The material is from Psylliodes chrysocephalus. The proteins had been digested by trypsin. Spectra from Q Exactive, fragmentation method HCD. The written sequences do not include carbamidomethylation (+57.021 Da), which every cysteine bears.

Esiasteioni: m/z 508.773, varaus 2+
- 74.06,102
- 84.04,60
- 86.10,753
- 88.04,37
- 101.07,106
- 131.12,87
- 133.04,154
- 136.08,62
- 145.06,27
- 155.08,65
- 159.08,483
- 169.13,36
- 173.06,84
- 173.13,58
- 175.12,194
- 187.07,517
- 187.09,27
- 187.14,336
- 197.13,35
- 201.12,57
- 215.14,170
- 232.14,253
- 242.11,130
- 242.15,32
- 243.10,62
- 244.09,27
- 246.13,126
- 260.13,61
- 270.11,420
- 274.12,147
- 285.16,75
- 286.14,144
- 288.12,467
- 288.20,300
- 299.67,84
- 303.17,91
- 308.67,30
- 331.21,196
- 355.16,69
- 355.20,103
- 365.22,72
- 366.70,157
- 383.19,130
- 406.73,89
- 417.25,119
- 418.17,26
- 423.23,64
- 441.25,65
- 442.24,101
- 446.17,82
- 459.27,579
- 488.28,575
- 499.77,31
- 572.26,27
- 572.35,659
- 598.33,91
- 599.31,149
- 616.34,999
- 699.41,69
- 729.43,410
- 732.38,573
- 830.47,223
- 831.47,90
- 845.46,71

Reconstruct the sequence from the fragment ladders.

With m/z 508.773 and charge 2+, the precursor has a neutral mass of 1015.531 Da.

y ladder (C-terminus first), start = water + proton (19.018):
y1 175.12: +156.10 = R
y2 288.20: +113.08 = L/I
y3 417.25: +129.05 = E
y4 488.28: +71.03 = A
y5 616.34: +128.06 = Q
y6 729.43: +113.09 = L/I
y7 830.47: +101.04 = T
Interval from the last y ion to the full peptide (MH+): 186.07 = a gap (could be W, or A + D, or E + G, in either order)

From the N-terminus, the b series, with one proton (1.007) as its origin:
b? 187.07: +186.06 = a gap (could be W, or A + D, or E + G, in either order)
b? 288.12: +101.05 = T

Together the steps give {186.06}TLQAELR, with each open stretch written as its mass. L stands for leucine or isoleucine, which have the same mass.

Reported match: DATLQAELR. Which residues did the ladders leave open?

186.06 = DA (calculated 186.064)
The peptide's calculated mass is 1015.530 Da.

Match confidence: 99%
Peaks accounted for: 616.34 (y5) | 86.10 (imm L/I) | 488.28 (y4) | 187.07 (b2) | 159.08 (a2) | 288.12 (b3) | 270.11 (b3-H2O) | 729.43 (y6) | 187.14 (internal TL-CO) | 288.20 (y2) | 830.47 (y7) | 175.12 (y1) | 215.14 (internal TL) | 599.31 (y5-NH3) | 383.19 (b4-H2O) | 417.25 (y3) | 101.07 (imm Q) | 74.06 (imm T) | 598.33 (y5-H2O) | 406.73 (y7-H2O²⁺) | 299.67 (y5-H2O²⁺) | 365.22 (y6²⁺) | 260.13 (a3) | 84.04 (imm E-H2O) | 88.04 (a1) | 197.13 (internal TL-H2O) | 242.15 (internal LQ) | 499.77 (parent-H2O²⁺) | 308.67 (y5²⁺)
Further peaks fit a co-eluting peptide: GDLCIQVGR (2+, m/z 509.26): 173.06 (b2) | 232.14 (y2) | 286.14 (b3) | 331.21 (y3) | 446.17 (b4) | 459.27 (y4) | 572.35 (y5) | 732.38 (y6) | 845.46 (y7)